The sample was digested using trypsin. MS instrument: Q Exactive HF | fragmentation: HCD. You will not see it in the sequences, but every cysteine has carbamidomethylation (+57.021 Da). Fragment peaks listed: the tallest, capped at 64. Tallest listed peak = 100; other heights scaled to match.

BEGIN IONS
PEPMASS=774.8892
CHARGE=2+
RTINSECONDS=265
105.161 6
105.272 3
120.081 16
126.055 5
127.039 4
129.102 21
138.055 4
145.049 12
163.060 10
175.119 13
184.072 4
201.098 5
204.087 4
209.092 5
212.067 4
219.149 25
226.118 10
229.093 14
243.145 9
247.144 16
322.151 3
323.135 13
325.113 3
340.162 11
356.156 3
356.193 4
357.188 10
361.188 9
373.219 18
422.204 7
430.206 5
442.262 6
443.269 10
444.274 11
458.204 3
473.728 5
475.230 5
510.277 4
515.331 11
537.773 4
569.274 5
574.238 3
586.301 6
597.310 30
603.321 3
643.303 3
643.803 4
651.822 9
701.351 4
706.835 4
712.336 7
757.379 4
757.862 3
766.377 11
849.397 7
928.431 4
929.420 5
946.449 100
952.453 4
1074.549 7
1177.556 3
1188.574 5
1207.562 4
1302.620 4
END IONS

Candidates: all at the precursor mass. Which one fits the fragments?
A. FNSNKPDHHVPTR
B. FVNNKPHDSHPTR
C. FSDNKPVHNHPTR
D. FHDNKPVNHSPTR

Final answer: B, FVNNKPHDSHPTR. b and y ions matched in the spectrum: 3 for A, 19 for B, 4 for C and 5 for D.

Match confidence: near certain, 99%
Interpreted peaks: imm F = 120.081 | y_1 = 175.119 | int. NN-CO = 201.098 | a_2 = 219.149 | int. NN = 229.093 | int. NK = 243.145 | b_2 = 247.144 | int. SHP = 322.151 | y_3-NH3 = 356.193 | int. NNK = 357.188 | b_3 = 361.188 | y_3 = 373.219 | b_4-NH3 = 458.204 | y_8 2+ = 473.728 | b_4 = 475.230 | y_4 = 510.277 | y_9 2+ = 537.773 | int. PHDSH = 574.238 | b_5-NH3 = 586.301 | y_5 = 597.310 | b_5 = 603.321 | y_11-NH3 2+ = 643.303 | y_11-NH3 2+ iso1 = 643.803 | y_11 2+ = 651.822 | y_12 2+ = 701.351 | y_6 = 712.336 | precursor-NH3 2+ = 766.377 | y_7 = 849.397 | y_8-H2O = 928.431 | y_8-NH3 = 929.420 | y_8 = 946.449 | b_8 = 952.453 | y_9 = 1074.549 | y_10 = 1188.574 | y_11 = 1302.620